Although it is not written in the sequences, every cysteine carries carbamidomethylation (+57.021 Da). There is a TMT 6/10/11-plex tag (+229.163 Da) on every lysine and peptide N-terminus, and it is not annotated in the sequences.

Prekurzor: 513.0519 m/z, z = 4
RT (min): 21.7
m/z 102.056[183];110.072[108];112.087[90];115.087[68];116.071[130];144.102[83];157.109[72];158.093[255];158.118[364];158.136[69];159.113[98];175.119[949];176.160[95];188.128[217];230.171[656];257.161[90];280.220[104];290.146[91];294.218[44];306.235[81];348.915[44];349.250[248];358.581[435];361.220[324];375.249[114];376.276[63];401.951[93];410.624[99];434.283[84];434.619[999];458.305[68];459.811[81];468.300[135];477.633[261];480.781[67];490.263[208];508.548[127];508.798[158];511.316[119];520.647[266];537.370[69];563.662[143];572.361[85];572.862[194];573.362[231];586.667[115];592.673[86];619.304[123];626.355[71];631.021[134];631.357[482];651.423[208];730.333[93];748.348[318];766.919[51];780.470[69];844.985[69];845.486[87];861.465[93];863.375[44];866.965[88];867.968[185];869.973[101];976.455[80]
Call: KKELDEEESVR, 0.99
Mods: only the fixed ones
Theoretical neutral mass: 2048.1722 Da
Precursor error: +3.1 ppm
Bonds covered: 9 of 10
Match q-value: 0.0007
Species: Mus musculus
Neutral mass: 2048.178 Da
Order not shown by the fragments: K2-E3
Fragment assignments: b5^3 434.619, y1 175.119, whole tag 230.171, b3^3 358.581, y3 361.220, y6 748.348, b7^3 520.647, b6^3 477.633, y1-17 158.093, b5^2 651.423, y4 490.263, imm. E 102.056, precursor-17^4 508.798, b8^3 563.662, precursor-18^4 508.548, y5 619.304, y6-18 730.333, imm. R-17 112.087, y2-17 257.161, b8^2 isotope 845.486, b9^3 592.673, y8 976.455, y1-18 157.109, b3^2 537.370, b7^2 780.470, b8^2 844.985, y7 863.375, b1^2 294.218

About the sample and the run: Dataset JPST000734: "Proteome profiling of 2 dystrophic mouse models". Source species: Mus musculus. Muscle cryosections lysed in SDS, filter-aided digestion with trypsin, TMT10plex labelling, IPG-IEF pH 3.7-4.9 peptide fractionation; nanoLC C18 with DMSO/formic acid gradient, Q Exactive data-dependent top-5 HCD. Sample details: strain: C57BL/6 background; material: tibialis anterior muscle; health: mixed: healthy and Duchenne muscular dystrophy models; time: 80 weeks of age; multiplexed genotypes: wild type, mdx, mdx52 (3 mice each); fraction: IEF fraction 67. Proteolysis: trypsin. The measurements used Q Exactive as the mass spectrometer and HCD for fragmentation.